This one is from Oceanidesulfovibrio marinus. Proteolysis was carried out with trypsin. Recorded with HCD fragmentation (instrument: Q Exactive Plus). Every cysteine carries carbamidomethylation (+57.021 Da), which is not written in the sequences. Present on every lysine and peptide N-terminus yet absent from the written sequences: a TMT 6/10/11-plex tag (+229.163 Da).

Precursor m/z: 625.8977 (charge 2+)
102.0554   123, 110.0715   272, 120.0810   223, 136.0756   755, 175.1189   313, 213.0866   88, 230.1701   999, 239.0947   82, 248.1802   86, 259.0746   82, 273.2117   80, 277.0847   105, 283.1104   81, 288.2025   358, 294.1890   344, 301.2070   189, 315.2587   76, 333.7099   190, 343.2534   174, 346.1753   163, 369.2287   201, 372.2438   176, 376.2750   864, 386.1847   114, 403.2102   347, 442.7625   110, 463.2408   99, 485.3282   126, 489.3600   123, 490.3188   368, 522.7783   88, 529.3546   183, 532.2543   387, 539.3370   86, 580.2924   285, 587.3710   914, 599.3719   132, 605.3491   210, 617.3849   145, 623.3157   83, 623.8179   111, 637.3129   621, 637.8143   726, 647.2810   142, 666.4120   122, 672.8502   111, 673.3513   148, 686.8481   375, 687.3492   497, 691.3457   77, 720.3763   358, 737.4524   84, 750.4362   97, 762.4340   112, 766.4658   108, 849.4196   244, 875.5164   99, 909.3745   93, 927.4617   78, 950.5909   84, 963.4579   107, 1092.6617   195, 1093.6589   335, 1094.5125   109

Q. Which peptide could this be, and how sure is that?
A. AALNYIK
Est. probability: 98%
Also possible: none

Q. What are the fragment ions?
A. 136.0756 (Y immonium); 230.1701 (tag ion); 273.2117 (a1); 301.2070 (b1); 372.2438 (b2); 376.2750 (y1); 485.3282 (b3); 489.3600 (y2); 599.3719 (b4); 617.3849 (parent-NH3(2+)); 762.4340 (b5); 766.4658 (y4); 875.5164 (b6); 950.5909 (y6)

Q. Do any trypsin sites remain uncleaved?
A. No site was missed.

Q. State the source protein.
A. Asparagine synthase (DQK91_10325, A0A6P1ZFN4), residues 393 to 399; it is shared, with other genes numbering 1.

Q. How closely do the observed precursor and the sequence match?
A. Compared with the calculated m/z (625.8973), the error amounts to +0.7 ppm.